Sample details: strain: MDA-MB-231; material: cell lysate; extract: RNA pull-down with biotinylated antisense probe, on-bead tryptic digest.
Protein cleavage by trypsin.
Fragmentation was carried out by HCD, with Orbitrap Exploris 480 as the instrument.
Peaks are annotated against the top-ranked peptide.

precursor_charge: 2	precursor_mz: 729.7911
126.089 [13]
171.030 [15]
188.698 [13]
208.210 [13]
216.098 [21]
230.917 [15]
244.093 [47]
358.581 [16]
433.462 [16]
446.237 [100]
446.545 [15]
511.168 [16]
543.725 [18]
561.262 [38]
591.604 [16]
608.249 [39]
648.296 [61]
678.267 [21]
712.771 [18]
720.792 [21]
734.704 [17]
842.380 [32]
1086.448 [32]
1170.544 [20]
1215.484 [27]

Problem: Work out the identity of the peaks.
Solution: 446.237 -> y4 | 561.262 -> y5 +N[+0.9840] | 648.296 -> y6 +S | 842.380 -> y8 +GH | 1086.448 -> y10 +DE | 543.725 -> y10(2+) | 1215.484 -> y11 +E | 608.249 -> y11(2+) | 244.093 -> b2 +NE | 216.098 -> a2 | 720.792 -> prec-H2O(2+)

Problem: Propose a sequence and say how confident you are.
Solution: NEEDEGHSN[+0.9840]SSPR (0.99)

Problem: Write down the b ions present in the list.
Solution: b2.

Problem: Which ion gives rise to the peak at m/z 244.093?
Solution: mz=244.093; ion=b2; description=the first 2 residues (NE), charge 1+